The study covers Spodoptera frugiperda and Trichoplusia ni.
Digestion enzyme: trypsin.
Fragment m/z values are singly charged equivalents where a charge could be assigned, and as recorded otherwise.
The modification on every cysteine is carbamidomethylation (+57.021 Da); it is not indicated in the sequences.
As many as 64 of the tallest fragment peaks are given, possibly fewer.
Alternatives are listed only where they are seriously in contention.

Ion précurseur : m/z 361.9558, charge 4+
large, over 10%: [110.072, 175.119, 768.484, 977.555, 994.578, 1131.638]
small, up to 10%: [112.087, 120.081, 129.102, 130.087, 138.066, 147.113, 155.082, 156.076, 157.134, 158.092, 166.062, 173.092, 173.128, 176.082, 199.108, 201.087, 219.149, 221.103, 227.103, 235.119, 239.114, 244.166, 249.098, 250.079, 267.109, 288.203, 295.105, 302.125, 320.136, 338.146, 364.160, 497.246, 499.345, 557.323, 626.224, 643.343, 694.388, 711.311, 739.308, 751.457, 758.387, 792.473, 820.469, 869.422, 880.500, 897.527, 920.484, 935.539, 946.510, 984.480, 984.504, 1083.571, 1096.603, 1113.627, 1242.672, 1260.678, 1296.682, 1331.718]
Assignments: {"175.119": "y1 +R", "288.203": "y2 +I", "768.484": "y6", "897.527": "y7 +E", "994.578": "y8 +P", "1131.638": "y9 +H", "1260.678": "y10 +E", "1331.718": "y11 +A", "158.092": "y1-NH3", "751.457": "y6-NH3", "880.500": "y7-NH3", "977.555": "y8-NH3", "1113.627": "y9-H2O", "557.323": "y9-H2O(2+)", "1242.672": "y10-H2O", "157.134": "a2", "173.092": "internal AE-CO", "199.108": "internal PE-CO", "201.087": "internal AE", "227.103": "internal PE", "235.119": "internal HP", "239.114": "internal EH-CO", "249.098": "internal EH-H2O", "267.109": "internal EH", "320.136": "internal AEH-H2O", "338.146": "internal AEH", "364.160": "internal EHP", "497.246": "internal PENR", "110.072": "imm(H)", "112.087": "imm(R-NH3)"}
Matches:
- LAEHPENRPLIR (confidence 99%)
Chemical formula: C63H105N21O18; Calculated mass: 1443.7946 Da; Mass error: -0.4 ppm; Intensity explained: 79%; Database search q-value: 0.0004; Observed mass: 1443.794 Da